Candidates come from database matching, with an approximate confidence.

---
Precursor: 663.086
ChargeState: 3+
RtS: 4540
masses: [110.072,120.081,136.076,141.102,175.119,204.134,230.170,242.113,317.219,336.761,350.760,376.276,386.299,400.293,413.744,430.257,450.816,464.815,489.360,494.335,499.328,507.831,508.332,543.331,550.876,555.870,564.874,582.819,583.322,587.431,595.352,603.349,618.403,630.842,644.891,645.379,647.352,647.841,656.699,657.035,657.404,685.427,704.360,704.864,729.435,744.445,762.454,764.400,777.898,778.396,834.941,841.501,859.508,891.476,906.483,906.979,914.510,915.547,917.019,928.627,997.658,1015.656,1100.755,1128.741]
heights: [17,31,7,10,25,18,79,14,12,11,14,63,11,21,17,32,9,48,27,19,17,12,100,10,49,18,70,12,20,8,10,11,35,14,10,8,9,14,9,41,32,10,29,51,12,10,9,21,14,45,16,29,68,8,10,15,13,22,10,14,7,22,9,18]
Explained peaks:
y1 +K[TMT6plex]: 376.276
y2 +I: 489.360
y3 +E: 618.403
y5 +P[Oxidation]Q: 859.508
y5++: 430.257
b1 +[TMT6plex]-K[TMT6plex]: 587.431
b2++ +L: 350.760
b3++ +V: 400.293
b4 +E: 928.627
b4++: 464.815
b5 +S: 1015.656
b5++: 508.332
b6 +L: 1128.741
b6++: 564.874
b8++ +P[Oxidation]Q: 685.427
y4-NH3: 729.435
y5-H2O: 841.501
b5-H2O++: 499.328
b6-H2O++: 555.870
prec-NH3+++: 657.404
internal P[Oxidation]Q: 242.113
intact tag: 230.170
Candidates:
1) [TMT6plex]-K[TMT6plex]LVESLP[Oxidation]QEIK[TMT6plex] - uncertain

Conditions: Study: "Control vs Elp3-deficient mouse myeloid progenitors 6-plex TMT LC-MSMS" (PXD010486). Sample organism: Mus musculus. Sample details: material: bone marrow myeloid progenitor cells (Lineage- Sca1- Kit+); genotypes mixed: control (Elp3 floxed) and Elp3-deficient (Elp3 floxed vav-iCre), 3 each. The peptides come from proteins digested with trypsin. The instrument used was Q Exactive.